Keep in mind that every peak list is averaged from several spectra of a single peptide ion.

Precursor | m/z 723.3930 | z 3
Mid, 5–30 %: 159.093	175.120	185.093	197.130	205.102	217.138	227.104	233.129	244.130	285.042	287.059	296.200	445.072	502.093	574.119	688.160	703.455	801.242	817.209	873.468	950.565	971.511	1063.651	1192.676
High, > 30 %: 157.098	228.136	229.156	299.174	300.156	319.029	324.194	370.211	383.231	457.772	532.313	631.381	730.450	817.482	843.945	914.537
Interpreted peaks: 175.120 = y1 | 950.565 = y9 | 1063.651 = y10 | 532.313 = y10^2 | 1192.676 = y11 | 843.945 = y15^2 | 971.511 = y18^2
Assignment: (ac)-AIAAIPEMHELNIGHAIIGR (90%)
Modifications: acetylation on the N-terminus
Elemental formula: C96H158N28O27S
Monoisotopic mass: 2167.1572 Da
Intensity explained: 18%
Organism: Escherichia coli
Order taken from the database: A1-I2, A3-I5, P6-H9, N12-G19

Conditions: The analysed material came from Escherichia coli. The fragmentation method was HCD.